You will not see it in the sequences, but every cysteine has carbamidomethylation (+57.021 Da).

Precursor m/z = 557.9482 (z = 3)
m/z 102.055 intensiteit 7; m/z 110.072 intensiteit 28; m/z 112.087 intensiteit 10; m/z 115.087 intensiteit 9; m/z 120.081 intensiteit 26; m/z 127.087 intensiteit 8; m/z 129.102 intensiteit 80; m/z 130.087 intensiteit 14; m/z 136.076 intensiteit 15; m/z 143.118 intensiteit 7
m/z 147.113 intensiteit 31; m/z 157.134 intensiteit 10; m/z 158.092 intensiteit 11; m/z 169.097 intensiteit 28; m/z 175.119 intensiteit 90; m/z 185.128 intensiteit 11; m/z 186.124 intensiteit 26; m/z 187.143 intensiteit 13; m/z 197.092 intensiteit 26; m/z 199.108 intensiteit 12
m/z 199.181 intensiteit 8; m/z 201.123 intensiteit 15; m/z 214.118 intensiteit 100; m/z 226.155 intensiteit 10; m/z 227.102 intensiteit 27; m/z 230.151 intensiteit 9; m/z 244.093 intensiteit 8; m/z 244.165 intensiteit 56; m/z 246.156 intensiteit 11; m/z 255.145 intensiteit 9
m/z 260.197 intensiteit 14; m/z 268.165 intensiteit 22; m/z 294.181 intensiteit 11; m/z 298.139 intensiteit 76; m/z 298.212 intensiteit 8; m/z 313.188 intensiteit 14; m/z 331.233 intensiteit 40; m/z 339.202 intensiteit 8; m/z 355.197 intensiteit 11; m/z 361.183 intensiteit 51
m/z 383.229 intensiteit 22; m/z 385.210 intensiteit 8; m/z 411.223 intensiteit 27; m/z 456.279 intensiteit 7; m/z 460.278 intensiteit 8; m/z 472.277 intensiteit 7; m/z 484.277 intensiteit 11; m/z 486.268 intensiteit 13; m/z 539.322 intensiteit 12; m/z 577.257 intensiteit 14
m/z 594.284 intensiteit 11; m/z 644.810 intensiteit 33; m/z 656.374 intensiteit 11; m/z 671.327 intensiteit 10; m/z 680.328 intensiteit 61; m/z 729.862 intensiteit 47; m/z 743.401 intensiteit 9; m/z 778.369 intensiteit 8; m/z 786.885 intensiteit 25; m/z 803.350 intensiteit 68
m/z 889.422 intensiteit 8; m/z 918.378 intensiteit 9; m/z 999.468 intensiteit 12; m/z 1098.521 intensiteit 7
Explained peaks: y1 at 175.119; y3 at 361.183; y5 at 577.257; y7 at 803.350; y8 at 918.378; y10^2 at 594.284; y11^2 at 644.810; y12^2 at 680.328; y13^2 at 729.862; y14^2 at 786.885; b2 at 214.118; b3 at 313.188; y1-NH3 at 158.092; y12-H2O^2 at 671.327; y14-NH3^2 at 778.369; b2-NH3 at 197.092; a2 at 186.124; internal PE-CO at 199.108; internal PE at 227.102; internal TLRD at 486.268; imm. E at 102.055; imm. R-NH3 at 112.087
Best candidate: VNVATLRDPETDADR
Probability: 0.99
Modifications: none; Elemental formula: C68H114N22O27; Calculated mass: 1670.8224 Da; Cleavages seen: 10 of 14; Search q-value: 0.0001; Observed mass: 1670.823 Da; Residues the ladder does not order: L6-R7, P9-E10, T11-D12, A13-D14

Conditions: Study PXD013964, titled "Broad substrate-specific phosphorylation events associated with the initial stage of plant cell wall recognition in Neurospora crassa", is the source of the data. The origin of the sample is Neurospora crassa. The sample: strain: FGSC 2489; genotype: wild type; medium: Vogel's salts, pre-grown on 2% sucrose; treatment: glucomannodextrins; dose: 2 mM; time: 2 minute. Peptides were generated by digestion with trypsin. For these measurements the instrument was Q Exactive.